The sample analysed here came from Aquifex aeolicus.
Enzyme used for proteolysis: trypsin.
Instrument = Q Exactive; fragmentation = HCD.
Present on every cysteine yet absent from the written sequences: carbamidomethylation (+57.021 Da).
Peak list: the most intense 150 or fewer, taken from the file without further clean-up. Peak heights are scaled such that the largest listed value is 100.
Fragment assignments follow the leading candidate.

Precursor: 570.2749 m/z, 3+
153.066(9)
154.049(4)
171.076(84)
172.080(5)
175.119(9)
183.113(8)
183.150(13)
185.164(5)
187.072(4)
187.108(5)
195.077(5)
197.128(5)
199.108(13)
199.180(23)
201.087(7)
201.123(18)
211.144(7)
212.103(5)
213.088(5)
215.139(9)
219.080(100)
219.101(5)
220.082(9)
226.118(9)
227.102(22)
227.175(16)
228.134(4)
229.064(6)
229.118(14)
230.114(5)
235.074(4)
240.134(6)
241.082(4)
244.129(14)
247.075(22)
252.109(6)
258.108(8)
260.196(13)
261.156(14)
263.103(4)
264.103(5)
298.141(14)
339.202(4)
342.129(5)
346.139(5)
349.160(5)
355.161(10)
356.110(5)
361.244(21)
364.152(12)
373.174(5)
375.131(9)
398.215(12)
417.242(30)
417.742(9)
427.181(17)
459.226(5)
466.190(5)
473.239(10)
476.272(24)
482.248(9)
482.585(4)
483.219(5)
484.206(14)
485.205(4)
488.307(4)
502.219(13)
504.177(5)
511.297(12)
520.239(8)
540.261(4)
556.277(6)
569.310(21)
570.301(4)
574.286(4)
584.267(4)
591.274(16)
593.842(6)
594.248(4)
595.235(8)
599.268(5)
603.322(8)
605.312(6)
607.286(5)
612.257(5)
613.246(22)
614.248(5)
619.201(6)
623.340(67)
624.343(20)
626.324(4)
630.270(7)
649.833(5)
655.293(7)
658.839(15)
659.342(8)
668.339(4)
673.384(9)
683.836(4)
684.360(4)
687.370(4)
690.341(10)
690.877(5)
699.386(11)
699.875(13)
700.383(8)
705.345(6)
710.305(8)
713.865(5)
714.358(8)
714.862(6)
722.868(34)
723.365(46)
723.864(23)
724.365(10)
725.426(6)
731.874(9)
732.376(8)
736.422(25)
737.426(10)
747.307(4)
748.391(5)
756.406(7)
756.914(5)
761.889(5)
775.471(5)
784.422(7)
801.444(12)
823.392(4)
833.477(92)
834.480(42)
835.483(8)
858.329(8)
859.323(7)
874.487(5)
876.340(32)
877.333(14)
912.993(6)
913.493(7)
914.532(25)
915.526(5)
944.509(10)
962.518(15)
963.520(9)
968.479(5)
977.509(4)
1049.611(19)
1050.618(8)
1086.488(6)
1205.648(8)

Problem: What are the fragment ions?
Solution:
y(2): 260.196
y(3): 361.244
y(4): 476.272
y(5): 623.340
y(6): 736.422
y(7): 833.477
y(7)++: 417.242
y(8): 962.518
y(10): 1205.648
y(10)++: 603.322
y(12)++: 731.874
b(2): 247.075
b(3): 375.131
b(4): 504.177
b(5): 619.201
b(7): 876.340
b(9): 1086.488
y(8)-H2O: 944.509
y(11)-H2O++: 658.839
y(12)-H2O++: 722.868
y(12)-NH3++: 723.365
b(2)-H2O: 229.064
b(7)-H2O: 858.329
a(2): 219.080
internal PL-CO: 183.150
internal TL-H2O: 197.128
internal EP-CO: 199.108
internal PL: 211.144
internal TL: 215.139
internal EP: 227.102
internal QE-CO: 230.114
internal DK: 244.129
internal QE: 258.108
internal FD: 263.103
internal FDT-H2O: 346.139
internal EDK-H2O: 355.161
internal FDT: 364.152
internal EDK: 373.174
internal PLFD: 473.239
internal PLFDT: 574.286
internal PLFDTL: 687.370
a(2) M+1: 220.082
y(7)++ M+1: 417.742
y(5) M+1: 624.343
y(11)-H2O++ M+1: 659.342
y(12)-NH3++ M+1: 723.864
y(12)-NH3++ M+2: 724.365
y(12)++ M+1: 732.376
y(6) M+1: 737.426
y(7) M+1: 834.480
y(7) M+2: 835.483
y(8) M+1: 963.520

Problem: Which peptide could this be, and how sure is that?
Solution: DMQEDKEPLFDTLK - 99%
Probable co-eluting peptide: IDPEAEINPNHPNLTILHNK, charge 4, m/z 570.55; its peaks: b(2) 229.118, y(2) 261.156, y(3) 398.215, y(4) 511.297, b(6) 655.293, y(6) 725.426, y(9) 1049.611